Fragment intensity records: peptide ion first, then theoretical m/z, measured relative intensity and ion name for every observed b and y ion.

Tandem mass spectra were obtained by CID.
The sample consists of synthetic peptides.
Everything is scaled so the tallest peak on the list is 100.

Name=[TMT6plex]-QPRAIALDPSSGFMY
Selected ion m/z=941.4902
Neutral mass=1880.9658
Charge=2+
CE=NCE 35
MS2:
358.229 | 3 <b1>;
490.316 | 1 <b7^2+>;
547.830 | 33 <b8^2+>;
683.388 | 2 <b11^2+>;
711.899 | 8 <b12^2+>;
785.433 | 24 <b13^2+>;
788.328 | 42 <y7>;
795.504 | 3 <b5>;
850.953 | 14 <b14^2+>;
866.541 | 3 <b6>;
903.355 | 2 <y8>;
979.625 | 7 <b7>;
1094.652 | 100 <b8>;
1278.737 | 1 <b10>;
1422.790 | 1 <b12>;
1524.752 | 5 <y14>;
1569.859 | 1 <b13>
END

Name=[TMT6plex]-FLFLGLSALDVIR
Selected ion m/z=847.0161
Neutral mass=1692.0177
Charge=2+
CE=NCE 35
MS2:
288.203 | 2 <y2>;
377.239 | 48 <b1>;
387.271 | 50 <y3>;
472.282 | 2 <y9^2+>;
490.323 | 53 <b2>;
502.298 | 7 <y4>;
528.824 | 1 <y10^2+>;
602.358 | 1 <y11^2+>;
615.382 | 5 <y5>;
637.391 | 78 <b3>;
686.420 | 12 <y6>;
750.475 | 59 <b4>;
773.452 | 33 <y7>;
807.497 | 46 <b5>;
886.536 | 15 <y8>;
920.581 | 35 <b6>;
943.557 | 100 <y9>;
1007.613 | 18 <b7>;
1056.641 | 63 <y10>;
1078.650 | 9 <b8>;
1191.734 | 11 <b9>;
1203.710 | 69 <y11>;
1306.761 | 55 <b10>;
1316.794 | 50 <y12>;
1405.829 | 10 <b11>;
1518.913 | 9 <b12>
END

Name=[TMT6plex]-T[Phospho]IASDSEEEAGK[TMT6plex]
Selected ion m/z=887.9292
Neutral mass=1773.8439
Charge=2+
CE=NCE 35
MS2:
376.276 | 7 <y1>;
411.184 | 18 <b1>;
433.297 | 16 <y2>;
504.334 | 25 <y3>;
524.268 | 5 <b2>;
595.305 | 17 <b3>;
633.377 | 19 <y4>;
682.337 | 2 <b4>;
762.419 | 20 <y5>;
797.364 | 42 <b5>;
891.462 | 4 <y6>;
978.494 | 100 <y7>;
1013.439 | 4 <b7>;
1093.521 | 17 <y8>;
1142.482 | 7 <b8>;
1180.553 | 33 <y9>;
1251.590 | 44 <y10>;
1271.524 | 8 <b9>;
1342.561 | 5 <b10>;
1364.674 | 38 <y11>;
1399.583 | 2 <b11>
END

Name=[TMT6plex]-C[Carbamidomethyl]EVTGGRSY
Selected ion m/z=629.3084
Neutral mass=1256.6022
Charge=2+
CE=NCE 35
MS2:
182.081 | 2 <y1>;
269.113 | 9 <y2>;
270.132 | 1 <y5^2+>;
370.190 | 2 <y7^2+>;
390.201 | 19 <b1>;
425.214 | 5 <y3>;
434.712 | 1 <y8^2+>;
482.236 | 11 <y4>;
495.255 | 100 <b7^2+>;
519.243 | 44 <b2>;
538.771 | 42 <b8^2+>;
539.257 | 44 <y5>;
618.312 | 29 <b3>;
640.305 | 14 <y6>;
719.360 | 27 <b4>;
739.373 | 39 <y7>;
776.381 | 12 <b5>;
833.402 | 20 <b6>;
868.416 | 20 <y8>;
989.504 | 1 <b7>
END

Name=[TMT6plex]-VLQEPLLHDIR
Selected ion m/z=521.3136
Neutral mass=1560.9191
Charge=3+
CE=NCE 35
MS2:
175.119 | 3 <y1>;
270.648 | 4 <y4^2+>;
288.203 | 45 <y2>;
327.190 | 3 <y5^2+>;
329.239 | 2 <b1>;
403.230 | 4 <y3>;
432.259 | 28 <y7^2+>;
442.323 | 7 <b2>;
540.289 | 16 <y4>;
570.381 | 8 <b3>;
580.355 | 6 <b8^2+>;
637.869 | 100 <b9^2+>;
653.373 | 15 <y5>;
694.411 | 2 <b10^2+>;
699.424 | 35 <b4>;
766.457 | 3 <y6>;
863.510 | 8 <y7>;
909.561 | 8 <b6>;
1022.645 | 6 <b7>
END

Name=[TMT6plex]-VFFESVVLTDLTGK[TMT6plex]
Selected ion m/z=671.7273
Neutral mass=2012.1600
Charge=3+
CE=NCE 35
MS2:
376.276 | 17 <y1>;
432.255 | 6 <y6^2+>;
433.297 | 100 <y2>;
534.345 | 35 <y3>;
647.429 | 9 <y4>;
762.456 | 6 <y5>;
769.437 | 6 <y12^2+>;
863.504 | 4 <y6>;
938.518 | 9 <b6>;
1037.587 | 11 <b7>;
1150.671 | 4 <b8>;
1366.746 | 2 <b10>
END

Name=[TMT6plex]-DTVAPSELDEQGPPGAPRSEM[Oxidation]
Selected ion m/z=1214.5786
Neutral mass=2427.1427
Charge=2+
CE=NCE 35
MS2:
345.197 | 7 <b1>;
446.245 | 20 <b2>;
545.313 | 40 <b3>;
571.767 | 13 <y11^2+>;
616.350 | 80 <b4>;
635.282 | 7 <y5>;
929.478 | 20 <b7>;
957.446 | 20 <y9>;
1014.467 | 20 <y10>;
1024.018 | 13 <b18^2+>;
1042.562 | 13 <b8>;
1067.534 | 7 <b19^2+>;
1132.056 | 53 <b20^2+>;
1142.526 | 7 <y11>;
1157.589 | 100 <b9>;
1271.568 | 47 <y12>;
1286.631 | 20 <b10>;
1386.595 | 7 <y13>;
1414.690 | 20 <b11>;
1471.711 | 20 <b12>;
1499.679 | 7 <y14>;
1793.875 | 13 <b16>;
1812.807 | 33 <y17>;
1883.844 | 13 <y18>
END

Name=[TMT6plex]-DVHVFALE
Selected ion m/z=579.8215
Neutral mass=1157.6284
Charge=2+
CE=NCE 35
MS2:
261.145 | 2 <y2>;
332.182 | 2 <y3>;
340.700 | 11 <b4^2+>;
345.197 | 2 <b1>;
414.234 | 22 <b5^2+>;
444.266 | 3 <b2>;
449.753 | 100 <b6^2+>;
479.250 | 4 <y4>;
506.295 | 35 <b7^2+>;
680.393 | 10 <b4>;
827.461 | 4 <b5>;
898.498 | 3 <b6>
END

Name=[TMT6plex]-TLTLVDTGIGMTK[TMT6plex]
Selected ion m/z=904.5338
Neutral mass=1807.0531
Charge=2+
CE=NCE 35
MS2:
331.218 | 7 <b1>;
376.276 | 13 <y1>;
444.302 | 13 <b2>;
477.323 | 12 <y2>;
545.350 | 25 <b3>;
608.364 | 6 <y3>;
658.434 | 34 <b4>;
665.385 | 41 <y4>;
739.429 | 2 <y12^2+>;
757.502 | 35 <b5>;
778.469 | 9 <y5>;
835.491 | 26 <y6>;
872.529 | 100 <b6>;
936.539 | 87 <y7>;
973.577 | 11 <b7>;
1030.598 | 15 <b8>;
1051.566 | 54 <y8>;
1143.682 | 24 <b9>;
1150.634 | 39 <y9>;
1200.704 | 9 <b10>;
1263.718 | 23 <y10>;
1331.744 | 8 <b11>;
1364.766 | 23 <y11>;
1432.792 | 6 <b12>;
1477.850 | 12 <y12>
END

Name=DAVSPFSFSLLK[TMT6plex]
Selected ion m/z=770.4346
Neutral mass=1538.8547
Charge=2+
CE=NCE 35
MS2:
286.140 | 9 <b3>;
373.172 | 11 <b4>;
376.276 | 100 <y1>;
489.360 | 79 <y2>;
535.826 | 6 <y7^2+>;
584.352 | 41 <y8^2+>;
602.444 | 51 <y3>;
617.293 | 9 <b6>;
627.868 | 41 <y9^2+>;
677.403 | 16 <y10^2+>;
689.476 | 27 <y4>;
704.325 | 14 <b7>;
712.921 | 19 <y11^2+>;
836.544 | 13 <y5>;
851.393 | 14 <b8>;
923.576 | 13 <y6>;
938.425 | 26 <b9>;
1051.510 | 40 <b10>;
1164.594 | 33 <b11>;
1167.698 | 39 <y8>;
1254.729 | 14 <y9>;
1353.798 | 1 <y10>
END

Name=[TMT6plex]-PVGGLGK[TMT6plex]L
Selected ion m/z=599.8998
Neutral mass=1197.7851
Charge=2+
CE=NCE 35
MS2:
327.223 | 2 <b1>;
358.747 | 8 <y5^2+>;
387.258 | 1 <y6^2+>;
426.291 | 50 <b2>;
483.313 | 26 <b3>;
489.360 | 11 <y2>;
534.352 | 69 <b7^2+>;
540.334 | 22 <b4>;
546.381 | 46 <y3>;
653.418 | 25 <b5>;
659.465 | 15 <y4>;
710.440 | 11 <b6>;
716.487 | 32 <y5>;
773.508 | 100 <y6>;
872.577 | 23 <y7>
END